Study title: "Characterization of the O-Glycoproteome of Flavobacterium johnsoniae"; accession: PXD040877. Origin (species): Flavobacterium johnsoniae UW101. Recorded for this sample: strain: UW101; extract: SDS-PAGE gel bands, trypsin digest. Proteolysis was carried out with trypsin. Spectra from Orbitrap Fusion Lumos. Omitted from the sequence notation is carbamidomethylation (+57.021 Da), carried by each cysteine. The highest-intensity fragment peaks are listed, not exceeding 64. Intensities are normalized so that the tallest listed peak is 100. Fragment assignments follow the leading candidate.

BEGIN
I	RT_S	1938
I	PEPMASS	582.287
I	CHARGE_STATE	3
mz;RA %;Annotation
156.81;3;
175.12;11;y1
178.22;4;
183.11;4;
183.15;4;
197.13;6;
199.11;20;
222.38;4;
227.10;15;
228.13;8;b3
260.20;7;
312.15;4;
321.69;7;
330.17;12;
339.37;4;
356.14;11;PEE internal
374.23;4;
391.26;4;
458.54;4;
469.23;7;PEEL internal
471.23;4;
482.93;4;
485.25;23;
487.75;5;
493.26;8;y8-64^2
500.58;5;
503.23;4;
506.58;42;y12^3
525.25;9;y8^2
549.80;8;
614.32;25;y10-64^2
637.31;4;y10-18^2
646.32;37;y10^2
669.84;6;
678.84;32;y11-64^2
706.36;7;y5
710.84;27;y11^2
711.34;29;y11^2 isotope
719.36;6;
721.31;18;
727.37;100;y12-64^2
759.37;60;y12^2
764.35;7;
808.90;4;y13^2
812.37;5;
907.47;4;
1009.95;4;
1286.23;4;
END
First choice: AGVPEELVEDEM[Oxidation]VRR
Match confidence: secure, 99%
Not ruled out: none close
Chemical formula: C72H121N21O27S | Calculated monoisotopic mass: 1743.8461 Da | Bonds covered: 7 of 14 | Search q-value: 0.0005 | Protein: ABC transporter related (Fjoh_0285, A5FN91) | Residues: 216-230